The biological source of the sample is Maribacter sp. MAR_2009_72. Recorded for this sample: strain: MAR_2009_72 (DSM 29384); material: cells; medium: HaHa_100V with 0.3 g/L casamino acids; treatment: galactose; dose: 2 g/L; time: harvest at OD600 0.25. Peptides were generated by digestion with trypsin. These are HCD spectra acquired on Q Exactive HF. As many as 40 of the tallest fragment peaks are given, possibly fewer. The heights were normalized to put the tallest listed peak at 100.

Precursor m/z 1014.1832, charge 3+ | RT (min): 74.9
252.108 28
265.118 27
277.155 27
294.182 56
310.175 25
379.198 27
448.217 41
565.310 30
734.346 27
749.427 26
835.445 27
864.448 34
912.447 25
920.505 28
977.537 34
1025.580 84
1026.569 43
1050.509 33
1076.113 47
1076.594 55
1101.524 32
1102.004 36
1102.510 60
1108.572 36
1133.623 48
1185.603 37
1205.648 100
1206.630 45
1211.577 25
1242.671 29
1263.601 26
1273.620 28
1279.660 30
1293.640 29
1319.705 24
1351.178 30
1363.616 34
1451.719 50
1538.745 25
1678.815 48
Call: EPIGSM[Oxidation]GSDTPIAVLSQRPQLIYNYFK
Estimated confidence: fairly high, 90%
Chemical formula: C137H214N34O42S | Theoretical neutral mass: 3039.5376 Da | Mass error: -3.2 ppm | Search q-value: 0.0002 | Precursor neutral mass: 3039.528 Da
Interpreted peaks:
y2+: 294.18
y5+: 734.35
y13++: 835.45
y15++: 920.51
y17++: 1025.58
y18++: 1076.11
y19++: 1133.62
y21++: 1205.65
y24++: 1351.18
y2-NH3+: 277.16
b4-H2O+: 379.20